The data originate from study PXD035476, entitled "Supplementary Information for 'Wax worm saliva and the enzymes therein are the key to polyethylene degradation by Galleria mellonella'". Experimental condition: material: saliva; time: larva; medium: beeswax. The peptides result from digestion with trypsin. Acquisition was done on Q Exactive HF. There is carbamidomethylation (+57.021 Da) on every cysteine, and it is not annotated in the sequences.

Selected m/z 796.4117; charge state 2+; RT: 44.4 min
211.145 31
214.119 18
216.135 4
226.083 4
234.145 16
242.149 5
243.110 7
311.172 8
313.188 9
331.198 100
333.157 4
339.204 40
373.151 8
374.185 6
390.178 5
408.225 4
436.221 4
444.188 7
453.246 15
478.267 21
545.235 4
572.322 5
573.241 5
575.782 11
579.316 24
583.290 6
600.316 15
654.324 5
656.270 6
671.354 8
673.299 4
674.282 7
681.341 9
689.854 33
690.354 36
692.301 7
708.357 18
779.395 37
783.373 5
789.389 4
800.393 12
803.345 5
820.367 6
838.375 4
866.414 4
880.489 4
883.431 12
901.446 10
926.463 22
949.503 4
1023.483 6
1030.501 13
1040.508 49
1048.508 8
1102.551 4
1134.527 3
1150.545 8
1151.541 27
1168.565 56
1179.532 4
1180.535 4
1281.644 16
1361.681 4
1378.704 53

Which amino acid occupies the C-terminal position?
That is lysine (K).

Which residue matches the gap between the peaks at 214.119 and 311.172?
Gap of 97.053 observed, consistent with residue mass 97.053 for proline (P).

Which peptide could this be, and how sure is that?
1) NVPIQNFAETFPSK - 99%

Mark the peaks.
211.145: internal-PI, 214.119: b2, 216.135: y2-H2O, 234.145: y2, 242.149: internal-IQ, 243.110: internal-QN, 311.172: b3, 313.188: y3-H2O, 331.198: y3, 333.157: internal-NFA, 339.204: internal-PIQ, 390.178: internal-QNF, 453.246: internal-PIQN, 478.267: y4, 575.782: y10-H2O++, 579.316: y5, 600.316: internal-PIQNF, 671.354: internal-PIQNFA, 681.341: y12-NH3++, 689.854: y12++, 690.354: y6-H2O, 708.357: y6, 779.395: y7, 926.463: y8, 1023.483: y9-NH3, 1040.508: y9, 1150.545: y10-H2O, 1151.541: y10-NH3, 1168.565: y10, 1281.644: y11, 1361.681: y12-NH3, 1378.704: y12

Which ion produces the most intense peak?
Peak m/z 331.198 -> y3: the last 3 residues (PSK), charge 1+.

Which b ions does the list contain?
b2 and b3.

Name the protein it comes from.
Phenoloxidase subunit 2 (Q6UEH6), residues 144 to 157 (shared; other genes: 1).

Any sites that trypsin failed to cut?
None were missed.